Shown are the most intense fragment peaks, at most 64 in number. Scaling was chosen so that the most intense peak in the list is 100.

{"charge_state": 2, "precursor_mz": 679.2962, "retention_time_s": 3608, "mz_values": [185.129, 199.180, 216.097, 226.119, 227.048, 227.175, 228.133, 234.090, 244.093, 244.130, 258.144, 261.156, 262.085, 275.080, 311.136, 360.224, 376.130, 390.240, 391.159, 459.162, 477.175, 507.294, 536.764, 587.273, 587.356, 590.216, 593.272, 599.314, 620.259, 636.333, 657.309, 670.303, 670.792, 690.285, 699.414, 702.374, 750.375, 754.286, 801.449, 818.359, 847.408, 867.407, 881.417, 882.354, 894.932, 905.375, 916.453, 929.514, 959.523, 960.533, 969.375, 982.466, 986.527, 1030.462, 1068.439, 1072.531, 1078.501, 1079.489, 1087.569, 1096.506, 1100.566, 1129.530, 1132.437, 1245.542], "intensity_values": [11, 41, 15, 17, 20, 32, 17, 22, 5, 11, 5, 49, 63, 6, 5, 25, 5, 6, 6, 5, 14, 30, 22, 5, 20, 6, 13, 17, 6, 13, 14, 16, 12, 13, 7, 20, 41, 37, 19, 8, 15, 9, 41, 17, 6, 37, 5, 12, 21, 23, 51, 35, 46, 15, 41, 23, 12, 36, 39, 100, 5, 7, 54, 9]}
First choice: TC[Carbamidomethyl]NTMNQ[Deamidated]FVNK (probable, 95%)
Chemical formula: C55H88N16O20S2; Theoretical neutral mass: 1356.5802 Da; Error: -1.7 ppm; Share of listed intensity explained: 38%; Residues whose order the peaks leave open: T1-C2, N10-K11
Annotation: 261.16 -> y2; 360.22 -> y3; 507.29 -> y4; 636.33 -> y5; 750.38 -> y6; 881.42 -> y7; 982.47 -> y8; 1096.51 -> y9; 262.09 -> b2; 376.13 -> b3; 477.18 -> b4; 244.13 -> y2-NH3; 1078.50 -> y9-H2O; 1079.49 -> y9-NH3; 620.26 -> y10-NH3(2+); 459.16 -> b4-H2O; 234.09 -> a2; 391.16 -> int. NQ[Deamidated]F

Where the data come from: Sample origin: Homo sapiens. Experimental condition: run type: fraction series; material: cell lysate tryptic digest; method: 2D SCX-RP UHPLC-MS/MS, long gradients; fraction: SCX 10 mM salt step. Enzyme used for proteolysis: trypsin. For these spectra the fragmentation method was HCD.